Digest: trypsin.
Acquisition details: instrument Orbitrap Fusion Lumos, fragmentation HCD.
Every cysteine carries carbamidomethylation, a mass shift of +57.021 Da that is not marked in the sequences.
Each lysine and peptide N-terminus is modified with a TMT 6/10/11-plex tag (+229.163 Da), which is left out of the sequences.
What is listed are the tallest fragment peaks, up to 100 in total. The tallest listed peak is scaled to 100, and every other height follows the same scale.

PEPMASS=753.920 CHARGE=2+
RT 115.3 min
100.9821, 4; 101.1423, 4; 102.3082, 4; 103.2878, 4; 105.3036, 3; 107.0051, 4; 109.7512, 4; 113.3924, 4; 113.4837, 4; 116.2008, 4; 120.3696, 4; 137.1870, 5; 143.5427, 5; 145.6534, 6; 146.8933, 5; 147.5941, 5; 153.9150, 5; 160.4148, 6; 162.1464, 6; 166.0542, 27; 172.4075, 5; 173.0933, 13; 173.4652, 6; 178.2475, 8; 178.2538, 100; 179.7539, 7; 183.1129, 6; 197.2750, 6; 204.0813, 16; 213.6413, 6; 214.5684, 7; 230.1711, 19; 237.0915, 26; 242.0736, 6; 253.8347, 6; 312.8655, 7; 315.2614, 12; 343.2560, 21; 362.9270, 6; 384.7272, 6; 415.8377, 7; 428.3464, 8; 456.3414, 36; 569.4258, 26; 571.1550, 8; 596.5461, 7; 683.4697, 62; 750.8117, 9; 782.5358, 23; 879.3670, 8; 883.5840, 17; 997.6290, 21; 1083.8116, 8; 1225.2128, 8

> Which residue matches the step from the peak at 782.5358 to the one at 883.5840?
A difference of 101.0482 is observed; it matches threonine (T), residue mass 101.0477.

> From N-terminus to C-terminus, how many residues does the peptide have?
11 residues long.

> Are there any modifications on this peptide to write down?
Yes. Modification list: oxidation on M11.

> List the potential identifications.
1. LIINVTNLCAM[Oxidation]: 0.99

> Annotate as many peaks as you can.
166.05 -> y(1) | 237.09 -> y(2) | 343.26 -> b(1) | 456.34 -> b(2) | 569.43 -> b(3) | 683.47 -> b(4) | 782.54 -> b(5) | 883.58 -> b(6) | 997.63 -> b(7) | 173.09 -> y(2)-CH4SO | 315.26 -> a(1) | 428.35 -> a(2) | 230.17 -> intact tag

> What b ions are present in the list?
b1, b2, b3, b4, b5, b6 and b7.

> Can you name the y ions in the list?
y1 and y2.

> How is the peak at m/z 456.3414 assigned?
m/z 456.3414: b(2), the first 2 residues (LI), charge 1+.